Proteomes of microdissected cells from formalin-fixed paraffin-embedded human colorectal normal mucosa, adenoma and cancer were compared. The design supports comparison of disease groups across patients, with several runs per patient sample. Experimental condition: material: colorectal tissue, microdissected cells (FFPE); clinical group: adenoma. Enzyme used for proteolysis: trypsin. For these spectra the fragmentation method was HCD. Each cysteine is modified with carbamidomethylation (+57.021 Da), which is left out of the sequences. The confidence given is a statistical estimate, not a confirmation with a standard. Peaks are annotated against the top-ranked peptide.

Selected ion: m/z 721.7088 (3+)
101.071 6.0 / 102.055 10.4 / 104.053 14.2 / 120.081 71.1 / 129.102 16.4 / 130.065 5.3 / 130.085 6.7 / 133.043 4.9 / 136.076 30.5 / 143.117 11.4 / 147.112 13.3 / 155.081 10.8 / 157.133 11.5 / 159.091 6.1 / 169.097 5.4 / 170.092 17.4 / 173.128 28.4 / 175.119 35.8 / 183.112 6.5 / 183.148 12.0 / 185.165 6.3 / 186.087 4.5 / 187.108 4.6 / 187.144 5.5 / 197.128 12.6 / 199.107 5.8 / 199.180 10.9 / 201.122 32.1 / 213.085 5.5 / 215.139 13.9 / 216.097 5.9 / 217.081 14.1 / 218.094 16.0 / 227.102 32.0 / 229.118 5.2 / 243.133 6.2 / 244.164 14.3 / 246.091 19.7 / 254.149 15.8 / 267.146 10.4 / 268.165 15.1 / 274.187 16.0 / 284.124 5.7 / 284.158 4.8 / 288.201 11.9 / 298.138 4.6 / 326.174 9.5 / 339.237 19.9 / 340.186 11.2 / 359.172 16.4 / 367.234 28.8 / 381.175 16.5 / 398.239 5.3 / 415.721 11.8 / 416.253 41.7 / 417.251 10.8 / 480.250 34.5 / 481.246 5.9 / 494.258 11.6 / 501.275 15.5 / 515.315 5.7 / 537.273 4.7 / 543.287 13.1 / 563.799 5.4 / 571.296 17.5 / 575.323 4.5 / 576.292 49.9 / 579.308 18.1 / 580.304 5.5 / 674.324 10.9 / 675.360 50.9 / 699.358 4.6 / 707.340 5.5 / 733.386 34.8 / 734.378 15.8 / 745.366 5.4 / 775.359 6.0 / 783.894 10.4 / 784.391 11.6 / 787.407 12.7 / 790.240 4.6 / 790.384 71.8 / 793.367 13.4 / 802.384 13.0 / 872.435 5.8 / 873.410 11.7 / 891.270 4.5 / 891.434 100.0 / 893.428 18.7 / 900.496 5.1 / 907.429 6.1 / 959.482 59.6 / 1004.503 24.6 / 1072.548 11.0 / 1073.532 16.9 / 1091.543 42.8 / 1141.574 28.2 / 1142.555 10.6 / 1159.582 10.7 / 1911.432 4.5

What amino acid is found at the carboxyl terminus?
The residue is arginine (R).

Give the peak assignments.
175.119,y1
288.201,y2
576.292,y4
675.360,y5
790.384,y6
891.434,y7
1004.503,y8
1091.543,y9
197.128,b2
254.149,b3
367.234,b4
579.308,b6
733.386,b8
959.482,b10
1072.548,b11
1159.582,b12
873.410,y7-H2O
1073.532,y9-H2O
537.273,y9-H2O++
783.894,y14-H2O++
784.391,y14-NH3++
1141.574,b12-H2O
339.237,a4
155.081,int(PG)
173.128,int(IS-CO)
183.112,int(IS-H2O)
187.144,int(LT-CO)
199.107,int(PE-CO)
201.122,int(IS)
213.085,int(PD)
215.139,int(LT)
217.081,int(TD)
227.102,int(PE)
243.133,int(EI)
268.165,int(PGI)
284.124,int(GPE)
340.186,int(PEI)
381.175,int(PGPE)
494.258,int(PGPEI)
101.071,imm. Q
102.055,imm. E
133.043,imm. C(cam)

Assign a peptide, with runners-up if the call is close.
VPGIPDPGPEISLTDVCQLR
Posterior probability: 0.98
Another precursor seems to contribute: LGFPEIIMPGDVR (2+), giving y2 274.187, y5 543.287, y6 674.324, y7 787.407, y8 900.496